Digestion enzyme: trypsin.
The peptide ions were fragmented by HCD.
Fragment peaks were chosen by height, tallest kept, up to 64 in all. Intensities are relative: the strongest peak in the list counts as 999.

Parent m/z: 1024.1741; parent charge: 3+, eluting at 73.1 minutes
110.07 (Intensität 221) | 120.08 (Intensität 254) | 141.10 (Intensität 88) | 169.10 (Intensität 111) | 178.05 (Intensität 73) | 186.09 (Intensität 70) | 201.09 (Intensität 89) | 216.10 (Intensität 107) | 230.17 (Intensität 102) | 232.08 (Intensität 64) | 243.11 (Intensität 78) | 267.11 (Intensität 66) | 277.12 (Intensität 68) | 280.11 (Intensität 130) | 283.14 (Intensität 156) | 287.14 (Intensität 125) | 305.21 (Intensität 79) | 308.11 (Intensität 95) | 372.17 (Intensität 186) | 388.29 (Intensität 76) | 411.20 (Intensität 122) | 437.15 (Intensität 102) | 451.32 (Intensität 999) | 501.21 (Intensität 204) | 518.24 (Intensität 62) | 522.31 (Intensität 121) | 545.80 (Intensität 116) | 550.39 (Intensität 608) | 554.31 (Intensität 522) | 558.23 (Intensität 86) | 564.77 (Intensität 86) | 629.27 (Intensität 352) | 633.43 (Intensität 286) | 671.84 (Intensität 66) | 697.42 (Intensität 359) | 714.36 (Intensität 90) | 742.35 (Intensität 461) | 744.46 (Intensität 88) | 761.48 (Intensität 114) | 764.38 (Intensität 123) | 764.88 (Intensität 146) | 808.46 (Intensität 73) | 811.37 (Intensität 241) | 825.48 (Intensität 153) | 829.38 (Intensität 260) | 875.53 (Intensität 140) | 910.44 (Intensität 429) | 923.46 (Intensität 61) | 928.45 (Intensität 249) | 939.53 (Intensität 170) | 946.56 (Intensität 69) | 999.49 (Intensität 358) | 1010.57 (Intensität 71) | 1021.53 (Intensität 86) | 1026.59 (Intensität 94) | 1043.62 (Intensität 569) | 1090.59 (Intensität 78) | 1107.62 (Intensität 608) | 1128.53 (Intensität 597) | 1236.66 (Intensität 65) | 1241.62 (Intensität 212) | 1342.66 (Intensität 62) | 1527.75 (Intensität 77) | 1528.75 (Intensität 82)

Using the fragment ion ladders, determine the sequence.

In neutral form, the 3+ precursor at m/z 1024.1741 has a mass of 3069.500 Da.

y series from the C-terminal end, starting value H2O + H+ (19.018):
y1 451.32: +432.30 = K(+304.21)
y2 550.39: +99.07 = V
y3 697.42: +147.03 = M(+15.99)
y4 825.48: +128.06 = Q
y5 939.53: +114.05 = N
y6 1010.57: +71.04 = A
y7 1107.62: +97.05 = P
y8 1236.66: +129.04 = E
Step from the last y ion to MH+: 1833.85 = a gap, not read here

b ions read from the N-terminal end; the starting point is a proton (1.007):
b? 372.17: +371.16 = a gap, not read here
b? 501.21: +129.04 = E
b? 629.27: +128.06 = Q
b? 742.35: +113.08 = L/I
b? 829.38: +87.03 = S
b? 928.45: +99.07 = V
b? 999.49: +71.04 = A
b? 1128.53: +129.04 = E
b? 1241.62: +113.09 = L/I
b? 1342.66: +101.04 = T
b? 1527.75: +185.09 = possibly A + N, or G + Q (order not shown)

Joining the ladders at b 1527.75 and y 1236.66: 307.11 = possibly C(+57.02) + F (order not shown)

These singly charged ions give only part of the sequence: [gap 371.16]EQLSVAELT[gap 185.09][gap 307.11]EPANQM(ox)VK(tmtpro). Leu and Ile weigh the same, so both are written L.

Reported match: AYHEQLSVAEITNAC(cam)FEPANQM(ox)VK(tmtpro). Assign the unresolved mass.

371.16 Da is AYH, whose residues add up to 371.159.
185.09 Da is NA, whose residues add up to 185.080.
307.11 Da is C(cam)F, whose residues add up to 307.099.
Peptide mass: 3069.486 Da (calculated).

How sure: 99%
Peak labels:
451.32  y1+
550.39  y2+
697.42  y3+
825.48  y4+
939.53  y5+
1010.57  y6+
1107.62  y7+
554.31  y7++
1236.66  y8+
372.17  b3+
501.21  b4+
629.27  b5+
742.35  b6+
829.38  b7+
928.45  b8+
999.49  b9+
1128.53  b10+
564.77  b10++
1241.62  b11+
1342.66  b12+
671.84  b12++
1527.75  b14+
764.38  b14++
633.43  y3-CH4SO+
761.48  y4-CH4SO+
808.46  y4-NH3+
875.53  y5-CH4SO+
946.56  y6-CH4SO+
1043.62  y7-CH4SO+
1090.59  y7-NH3+
522.31  y7-CH4SO++
545.80  y7-NH3++
811.37  b7-H2O+
910.44  b8-H2O+
714.36  a6+
141.10  int PA-CO
169.10  int PA
186.09  int NA
201.09  int AE
216.10  int TN
232.08  int AC(cam)
243.11  int NQ
267.11  int HE
277.12  int FE
280.11  int C(cam)F-CO
283.14  int PAN
287.14  int TNA
308.11  int C(cam)F
411.20  int PANQ
437.15  int C(cam)FE
558.23  int YHEQ
110.07  imm(H)
120.08  imm(F)
305.21  whole tag
764.88  b14++ 13C
1528.75  b14+ 13C